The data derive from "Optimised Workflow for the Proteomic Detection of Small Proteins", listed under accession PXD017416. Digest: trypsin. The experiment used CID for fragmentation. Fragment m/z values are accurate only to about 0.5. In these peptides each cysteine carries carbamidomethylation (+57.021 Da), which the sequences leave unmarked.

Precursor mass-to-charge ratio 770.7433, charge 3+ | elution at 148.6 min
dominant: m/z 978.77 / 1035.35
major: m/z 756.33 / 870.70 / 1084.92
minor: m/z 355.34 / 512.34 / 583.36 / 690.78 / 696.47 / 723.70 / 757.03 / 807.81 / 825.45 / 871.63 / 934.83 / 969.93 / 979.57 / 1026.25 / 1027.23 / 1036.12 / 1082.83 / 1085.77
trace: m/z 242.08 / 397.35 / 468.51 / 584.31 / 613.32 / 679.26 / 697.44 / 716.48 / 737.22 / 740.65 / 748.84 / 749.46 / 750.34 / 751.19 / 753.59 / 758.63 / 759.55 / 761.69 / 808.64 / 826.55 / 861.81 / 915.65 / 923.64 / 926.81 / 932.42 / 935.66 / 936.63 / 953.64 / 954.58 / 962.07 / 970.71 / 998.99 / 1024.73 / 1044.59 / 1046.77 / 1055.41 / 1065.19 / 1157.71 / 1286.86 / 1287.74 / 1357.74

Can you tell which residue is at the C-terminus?
Lysine, K.

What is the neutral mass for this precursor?
Subtract 1.00728 from the m/z and multiply the result by 3: 2309.208 Da.

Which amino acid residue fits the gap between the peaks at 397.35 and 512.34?
The residue mass of aspartate (D) is 115.03, which matches the gap of 114.99.

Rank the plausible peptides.
[Carbamyl]-VVLSEPRVYAEAQEIADHLK
Estimated probability: 0.85

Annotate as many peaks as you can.
mz,ion
978.77,y17²⁺
1035.35,y18²⁺
870.70,y15²⁺
1084.92,y19²⁺
723.70,y19³⁺
696.47,y6
1026.25,b18²⁺ or y18-H2O²⁺
825.45,y7
1082.83,b19²⁺
934.83,y16²⁺
583.36,y5
355.34,b3
807.81,b14²⁺
690.78,y18³⁺
512.34,y4
953.64,y8
697.44,y6 M+1
242.08,b2
1024.73,y9
923.64,b8
826.55,y7 M+1
1357.74,b12
1286.86,b11
584.31,y5 M+1
397.35,y3
1157.71,b10

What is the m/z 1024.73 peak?
The ion y9 accounts for m/z 1024.73: the last 9 residues (AQEIADHLK), charge 1+.

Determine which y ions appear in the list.
y3, y4, y5, y6, y7, y8, y9, y15, y16, y17, y18 and y19.

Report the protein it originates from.
Cell division protein SepF (sepF, O31728), residues 64 to 83.

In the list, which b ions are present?
b2, b3, b8, b10, b11, b12, b14 and b19.